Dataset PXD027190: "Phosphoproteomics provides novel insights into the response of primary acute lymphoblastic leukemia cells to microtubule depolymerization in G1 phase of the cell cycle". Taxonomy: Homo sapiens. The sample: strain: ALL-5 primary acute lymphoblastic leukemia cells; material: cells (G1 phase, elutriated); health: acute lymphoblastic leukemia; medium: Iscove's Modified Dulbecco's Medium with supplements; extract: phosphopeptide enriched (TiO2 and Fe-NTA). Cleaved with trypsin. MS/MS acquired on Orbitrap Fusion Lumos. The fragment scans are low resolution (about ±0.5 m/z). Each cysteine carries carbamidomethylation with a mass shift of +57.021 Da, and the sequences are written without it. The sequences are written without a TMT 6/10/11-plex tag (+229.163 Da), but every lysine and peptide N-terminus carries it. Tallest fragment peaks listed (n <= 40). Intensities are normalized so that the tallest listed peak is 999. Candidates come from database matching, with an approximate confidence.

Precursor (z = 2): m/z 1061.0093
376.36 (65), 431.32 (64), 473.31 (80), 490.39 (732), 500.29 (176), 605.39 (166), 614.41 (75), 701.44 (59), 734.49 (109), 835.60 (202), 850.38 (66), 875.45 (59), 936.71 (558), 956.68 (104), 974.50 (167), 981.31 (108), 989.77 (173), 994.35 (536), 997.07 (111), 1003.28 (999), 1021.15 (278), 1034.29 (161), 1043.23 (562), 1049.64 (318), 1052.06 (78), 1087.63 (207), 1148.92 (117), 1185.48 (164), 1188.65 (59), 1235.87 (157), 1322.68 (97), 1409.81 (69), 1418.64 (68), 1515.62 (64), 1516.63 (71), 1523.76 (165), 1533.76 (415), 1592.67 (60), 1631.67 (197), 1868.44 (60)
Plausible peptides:
1. SNS[Phospho]NSSSVITTEDNK, 65%
2. S[Phospho]NSNSSSVITTEDNK, 25%
3. SNSNS[Phospho]SSVITTEDNK, 5%
Protein's organism: Homo sapiens | Measured neutral mass: 2120.004 Da
Assignments (top candidate):
376.36 y_1
490.39 y_2
605.39 y_3
734.49 y_4
835.60 y_5
936.71 y_6
1049.64 y_7
1148.92 y_8
1235.87 y_9
1322.68 y_10
1409.81 y_11
1523.76 y_12
431.32 b_2
1185.48 b_9
1516.63 b_12
1631.67 b_13
473.31 y_2-NH3
1592.67 y_13-H3PO4
500.29 b_3-H3PO4
614.41 b_4-H3PO4
701.44 b_5-H3PO4
875.45 b_7-H3PO4
974.50 b_8-H3PO4
1087.63 b_9-H3PO4
1188.65 b_10-H3PO4
1418.64 b_12-H3PO4
1533.76 b_13-H3PO4
1052.06 precursor-H2O++